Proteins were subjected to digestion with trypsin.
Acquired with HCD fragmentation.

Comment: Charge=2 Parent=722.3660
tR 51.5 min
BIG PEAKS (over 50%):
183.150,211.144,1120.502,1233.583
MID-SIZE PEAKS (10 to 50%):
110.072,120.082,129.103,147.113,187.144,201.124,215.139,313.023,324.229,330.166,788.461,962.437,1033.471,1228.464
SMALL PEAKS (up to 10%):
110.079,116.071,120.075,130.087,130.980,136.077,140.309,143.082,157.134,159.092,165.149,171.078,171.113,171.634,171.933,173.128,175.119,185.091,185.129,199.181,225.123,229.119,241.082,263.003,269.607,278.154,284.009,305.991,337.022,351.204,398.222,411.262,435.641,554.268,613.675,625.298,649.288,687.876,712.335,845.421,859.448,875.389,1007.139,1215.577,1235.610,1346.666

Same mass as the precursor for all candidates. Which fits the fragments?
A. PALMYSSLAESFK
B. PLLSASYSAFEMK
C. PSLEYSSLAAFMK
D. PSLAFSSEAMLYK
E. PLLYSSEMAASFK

(B)

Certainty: very high, 99%
Assignments: y1 147.113, y2 278.154, y4 554.268, y5 625.298, y6 712.335, y7 875.389, y8 962.437, y9 1033.471, y10 1120.502, y11 1233.583, y12 1346.666, b2 211.144, b3 324.229, b4 411.262, y1-18 129.103, y1-17 130.087, y11-18 1215.577, a2 183.150, int(LS-28) 173.128, int(LS) 201.124, imm(F) 120.082, imm(Y) 136.077